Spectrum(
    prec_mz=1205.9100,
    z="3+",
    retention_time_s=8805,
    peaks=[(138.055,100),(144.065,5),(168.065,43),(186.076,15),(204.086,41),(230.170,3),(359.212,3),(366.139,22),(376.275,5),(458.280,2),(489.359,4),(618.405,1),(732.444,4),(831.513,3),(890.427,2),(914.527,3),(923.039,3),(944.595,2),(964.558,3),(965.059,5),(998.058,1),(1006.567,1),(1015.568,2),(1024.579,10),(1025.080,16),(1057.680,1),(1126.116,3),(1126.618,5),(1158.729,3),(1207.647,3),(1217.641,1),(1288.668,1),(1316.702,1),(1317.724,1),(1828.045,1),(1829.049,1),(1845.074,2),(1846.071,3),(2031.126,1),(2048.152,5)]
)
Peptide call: (tmt)-EVNDTLLVNELK(tmt) carrying about 1769 Da of N-glycan of unsettled composition, taking the precursor as the M+2 isotope peak
Confidence in the match: highly likely
Annotation: 138.055 is ox HexNAc fragment; 144.065 is ox HexNAc fragment; 168.065 is ox HexNAc-2H2O; 186.076 is ox HexNAc-H2O; 204.086 is ox HexNAc; 230.170 is whole tag; 359.212 is b1; 366.139 is ox HexHexNAc; 376.275 is y1; 458.280 is b2; 489.359 is y2; 618.405 is y3; 732.444 is y4; 831.513 is y5; 923.039 is Y0 2+; 944.595 is y6; 1024.579 is Y1 2+; 1025.080 is Y1 2+ M+1; 1057.680 is y7; 1126.116 is Y2 2+; 1126.618 is Y2 2+ M+1; 1158.729 is y8; 1845.074 is Y0; 1846.071 is Y0 M+1; 2048.152 is Y1

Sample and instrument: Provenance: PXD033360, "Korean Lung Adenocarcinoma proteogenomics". The sample under study is from Homo sapiens. Sample details: material: lung tissue; clinical group: never-smoker lung adenocarcinoma without EGFR or ALK alteration; extract: tryptic peptides, high-pH reversed-phase fraction, global proteome; fraction: 3. The peptides come from proteins digested with trypsin. Instrument: Q Exactive, HCD.